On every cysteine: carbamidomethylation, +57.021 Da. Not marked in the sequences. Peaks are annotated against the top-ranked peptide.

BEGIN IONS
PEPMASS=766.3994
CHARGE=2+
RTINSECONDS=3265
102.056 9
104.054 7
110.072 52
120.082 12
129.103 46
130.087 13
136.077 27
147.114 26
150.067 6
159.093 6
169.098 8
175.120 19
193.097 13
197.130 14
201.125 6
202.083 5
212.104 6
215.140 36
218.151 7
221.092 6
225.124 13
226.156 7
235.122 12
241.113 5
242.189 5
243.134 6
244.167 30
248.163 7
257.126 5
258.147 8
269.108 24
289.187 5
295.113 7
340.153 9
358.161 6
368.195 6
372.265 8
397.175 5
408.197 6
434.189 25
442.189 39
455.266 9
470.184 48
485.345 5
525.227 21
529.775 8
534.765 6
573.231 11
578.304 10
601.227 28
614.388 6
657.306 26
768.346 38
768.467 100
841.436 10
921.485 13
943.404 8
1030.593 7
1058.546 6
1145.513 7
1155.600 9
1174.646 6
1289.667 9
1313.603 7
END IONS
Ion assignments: 147.114 y1 +K; 244.167 y2 +P; 372.265 y3 +K; 485.345 y4 +L; 614.388 y5 +E; 1030.593 y9; 1174.646 y11 +GS; 1289.667 y12 +D; 243.134 b2 +EL; 358.161 b3 +D; 129.103 y1-18; 130.087 y1-17; 226.156 y2-18; 225.124 b2-18; 340.153 b3-18; 397.175 b4-18; 102.056 a1; 215.140 a2
Peptide matches:
#1 ELDGSSTDIELKPK [99%]
PTMs: none; Formula: C65H110N16O26; Explained intensity: 26%; Bonds covered: 8 of 13; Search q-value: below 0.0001; From protein: Peroxisome assembly protein 22 (PEX22, Q59KM6); Species: Candida albicans; Observed mass: 1530.784 Da; Stretches of unproven order: E1-L2, G4-S5, S6-I9

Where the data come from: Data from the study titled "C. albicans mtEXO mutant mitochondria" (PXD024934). The sample was prepared from Candida albicans. Isolated mitochondria; filter-aided sample preparation with trypsin digestion on 30 kDa spin filters; LC-MS/MS on an LTQ Orbitrap Elite. Proteolytic enzyme: trypsin. Setup: LTQ Orbitrap Elite, HCD.